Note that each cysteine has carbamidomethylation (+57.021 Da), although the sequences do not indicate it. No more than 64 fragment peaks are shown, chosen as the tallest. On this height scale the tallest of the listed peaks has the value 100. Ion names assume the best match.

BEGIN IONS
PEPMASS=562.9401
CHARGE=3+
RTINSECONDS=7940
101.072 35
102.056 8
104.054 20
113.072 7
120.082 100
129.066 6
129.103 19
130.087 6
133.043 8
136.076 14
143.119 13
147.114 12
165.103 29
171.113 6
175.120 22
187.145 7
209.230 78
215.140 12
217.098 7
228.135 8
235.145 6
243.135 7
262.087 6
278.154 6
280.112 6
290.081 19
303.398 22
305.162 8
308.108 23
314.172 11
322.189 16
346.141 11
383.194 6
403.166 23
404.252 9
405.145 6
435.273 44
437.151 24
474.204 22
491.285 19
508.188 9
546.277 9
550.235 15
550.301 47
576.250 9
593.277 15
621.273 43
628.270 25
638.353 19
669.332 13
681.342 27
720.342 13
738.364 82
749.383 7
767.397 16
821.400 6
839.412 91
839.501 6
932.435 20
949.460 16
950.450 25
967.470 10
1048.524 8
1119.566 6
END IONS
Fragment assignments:
* 175.120 = y1 +R
* 322.189 = y2 +F
* 435.273 = y3 +I
* 550.301 = y4 +D
* 681.342 = y5 +M
* 738.364 = y6 +G
* 839.412 = y7 +T
* 967.470 = y8 +Q
* 308.108 = b2 +FC
* 437.151 = b3 +E
* 550.235 = b4 +L
* 621.273 = b5 +A
* 720.342 = b6 +V
* 305.162 = y2-NH3
* 821.400 = y7-H2O
* 950.450 = y8-NH3
* 1048.524 = y9-H2O
* 1119.566 = y10-H2O
* 280.112 = a2
* 593.277 = a5
* 143.119 = internal-AV-CO
* 171.113 = internal-AV
* 215.140 = internal-EL-CO
* 228.135 = internal-VQ
* 243.135 = internal-EL
* 262.087 = internal-CE-CO
* 290.081 = internal-CE
* 314.172 = internal-ELA
* 403.166 = internal-CEL
* 405.145 = internal-TGMD
* 474.204 = internal-CELA
* 101.072 = imm Q
* 102.056 = imm E
* 104.054 = imm M
* 120.082 = imm F
* 133.043 = imm C(cam)
Likeliest peptide: FCELAVQTGMDIFR, 0.99
Molecular formula: C74H115N19O22S2 | Theoretical neutral mass: 1685.7905 Da | Precursor mass error: +4.7 ppm | Matched intensity: 67% | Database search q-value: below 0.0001 | Neutral mass: 1685.798 Da | Stretches of unproven order: F1-C2

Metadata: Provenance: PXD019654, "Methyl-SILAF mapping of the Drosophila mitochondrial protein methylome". organism=Drosophila melanogaster. Proteolysis was carried out with trypsin. These are HCD spectra.